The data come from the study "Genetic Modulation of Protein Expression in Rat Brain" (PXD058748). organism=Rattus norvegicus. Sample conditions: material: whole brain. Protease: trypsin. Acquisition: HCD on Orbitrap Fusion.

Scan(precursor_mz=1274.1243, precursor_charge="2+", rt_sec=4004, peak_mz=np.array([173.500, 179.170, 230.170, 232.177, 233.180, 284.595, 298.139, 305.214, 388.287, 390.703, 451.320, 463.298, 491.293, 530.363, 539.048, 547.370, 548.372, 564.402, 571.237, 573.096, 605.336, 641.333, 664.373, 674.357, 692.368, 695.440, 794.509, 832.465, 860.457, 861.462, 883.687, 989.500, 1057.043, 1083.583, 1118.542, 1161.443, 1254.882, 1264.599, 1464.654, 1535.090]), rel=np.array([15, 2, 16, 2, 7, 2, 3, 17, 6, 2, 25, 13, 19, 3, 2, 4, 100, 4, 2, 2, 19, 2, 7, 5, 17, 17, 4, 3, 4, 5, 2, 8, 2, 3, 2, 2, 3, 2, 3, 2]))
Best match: (tmtpro)-WNSPAEEGSSDC(cam)EVFPK(tmtpro) - firm, 99%
Modified residues: a TMTpro tag on the N-terminus, carbamidomethylation on C12 and a TMTpro tag on K17 | Molecular formula: C99[13C]14H169N23[15N]4O37S | Precursor error: +3.8 ppm | Protein: Heat shock 70 kDa protein 4 (Hspa4, O88600) | Taxon: Rattus norvegicus
Marked peaks: PAE internal (298.139); intact tag (305.214); y1 (451.320); a1 (463.298); b1 (491.293); y2-18 (530.363); y2 (548.372); PAEEGS internal (571.237); b2 (605.336); a3 (664.373); b3-18 (674.357); b3 (692.368); y3 (695.440); y4 (794.509); a5 (832.465); b5 (860.457); b6 (989.500); y6 (1083.583); b7 (1118.542); b11 (1464.654)